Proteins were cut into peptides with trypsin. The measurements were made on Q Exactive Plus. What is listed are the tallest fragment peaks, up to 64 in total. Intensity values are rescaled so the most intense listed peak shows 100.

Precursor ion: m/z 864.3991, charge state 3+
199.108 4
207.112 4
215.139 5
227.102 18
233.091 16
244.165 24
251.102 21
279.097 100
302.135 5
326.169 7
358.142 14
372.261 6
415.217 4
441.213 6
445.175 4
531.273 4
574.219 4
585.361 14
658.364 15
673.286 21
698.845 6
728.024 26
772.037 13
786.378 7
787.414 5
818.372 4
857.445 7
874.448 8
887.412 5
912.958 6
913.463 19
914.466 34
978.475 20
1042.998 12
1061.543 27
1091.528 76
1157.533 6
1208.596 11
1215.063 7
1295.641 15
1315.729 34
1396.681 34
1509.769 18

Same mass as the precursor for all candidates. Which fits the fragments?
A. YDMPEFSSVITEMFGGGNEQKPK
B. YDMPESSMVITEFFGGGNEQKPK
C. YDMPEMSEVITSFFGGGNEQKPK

Answer: C, YDMPEMSEVITSFFGGGNEQKPK.

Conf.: very high
Peak identities: 199.108 [int(PE-CO)], 215.139 [int(IT)], 227.102 [int(PE)], 244.165 [y2+], 251.102 [a2+], 279.097 [b2+], 358.142 [int(MPE)], 372.261 [y3+], 445.175 [int(PEMS)], 531.273 [y10++], 574.219 [int(PEMSE)], 673.286 [int(PEMSEV)], 698.845 [y13++], 728.024 [y20+++], 857.445 [y8+], 912.958 [y17++], 914.466 [y9+], 978.475 [y18++], 1042.998 [y19++], 1061.543 [y10+], 1091.528 [y20++], 1208.596 [y11+], 1295.641 [y12+], 1396.681 [y13+], 1509.769 [y14+]